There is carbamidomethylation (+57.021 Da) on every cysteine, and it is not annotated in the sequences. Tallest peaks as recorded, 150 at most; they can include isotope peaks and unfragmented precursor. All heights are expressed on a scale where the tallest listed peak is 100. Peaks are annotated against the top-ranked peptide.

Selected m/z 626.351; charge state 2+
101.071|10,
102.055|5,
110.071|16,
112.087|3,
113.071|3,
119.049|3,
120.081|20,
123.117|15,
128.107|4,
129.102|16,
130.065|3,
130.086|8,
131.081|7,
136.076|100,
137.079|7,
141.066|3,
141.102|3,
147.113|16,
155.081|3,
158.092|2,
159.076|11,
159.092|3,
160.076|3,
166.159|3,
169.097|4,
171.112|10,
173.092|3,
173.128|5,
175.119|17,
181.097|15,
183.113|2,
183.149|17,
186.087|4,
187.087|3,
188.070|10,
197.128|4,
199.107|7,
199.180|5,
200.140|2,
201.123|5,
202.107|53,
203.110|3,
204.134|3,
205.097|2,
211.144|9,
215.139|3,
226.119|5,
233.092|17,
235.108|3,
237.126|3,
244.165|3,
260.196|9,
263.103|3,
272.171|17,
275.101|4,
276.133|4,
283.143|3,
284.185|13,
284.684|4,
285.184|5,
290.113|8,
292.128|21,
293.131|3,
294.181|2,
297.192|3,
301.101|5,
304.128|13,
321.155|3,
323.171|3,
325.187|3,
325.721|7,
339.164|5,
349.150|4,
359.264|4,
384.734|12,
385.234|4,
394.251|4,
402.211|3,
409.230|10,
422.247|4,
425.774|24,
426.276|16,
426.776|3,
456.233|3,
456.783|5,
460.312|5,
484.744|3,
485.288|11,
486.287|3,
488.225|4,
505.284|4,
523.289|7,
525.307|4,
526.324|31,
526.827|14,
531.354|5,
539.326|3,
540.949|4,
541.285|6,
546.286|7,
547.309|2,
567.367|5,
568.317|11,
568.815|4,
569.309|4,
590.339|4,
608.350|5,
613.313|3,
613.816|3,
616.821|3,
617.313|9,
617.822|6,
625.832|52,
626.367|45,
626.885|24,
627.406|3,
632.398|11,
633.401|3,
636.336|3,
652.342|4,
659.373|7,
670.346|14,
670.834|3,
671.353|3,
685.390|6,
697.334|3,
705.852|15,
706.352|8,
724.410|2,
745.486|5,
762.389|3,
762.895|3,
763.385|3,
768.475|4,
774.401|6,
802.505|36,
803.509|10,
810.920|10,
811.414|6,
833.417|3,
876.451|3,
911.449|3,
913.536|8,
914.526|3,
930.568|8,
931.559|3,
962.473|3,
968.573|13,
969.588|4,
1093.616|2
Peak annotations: 101.071 imm. Q, 129.102 y1-H2O+, 130.086 y1-NH3+, 131.081 a2+, 136.076 imm. Y, 137.079 imm. Y isotope, 141.066 b2-H2O+, 147.113 y1+, 159.076 b2+, 260.196 y2+, 304.128 b3-H2O+, 349.150 int YQG, 359.264 y3+, 456.783 y9-H2O++, 460.312 y4+, 531.354 y5+, 547.309 y10++, 632.398 y6+, 633.401 y6+ isotope, 745.486 y7+, 802.505 y8+, 803.509 y8+ isotope, 913.536 y9-NH3+, 930.568 y9+, 1093.616 y10+
Proposed sequence: GTYQGLTATVLK [0.99]
Mods: none
Molecular formula: C56H94N14O18
Theoretical neutral mass: 1250.6871 Da
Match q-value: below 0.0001
Neutral mass: 1250.687 Da
Order taken from the database: G1-T2

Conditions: In terms of species, the sample is from Mus musculus. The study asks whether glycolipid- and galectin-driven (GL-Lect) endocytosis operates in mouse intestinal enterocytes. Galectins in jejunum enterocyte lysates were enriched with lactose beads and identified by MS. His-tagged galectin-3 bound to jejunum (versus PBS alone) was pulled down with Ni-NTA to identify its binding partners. Sample details: strain: C57BL/6; material: jejunum enterocytes. Proteins were digested with trypsin. Ions fragmented via HCD.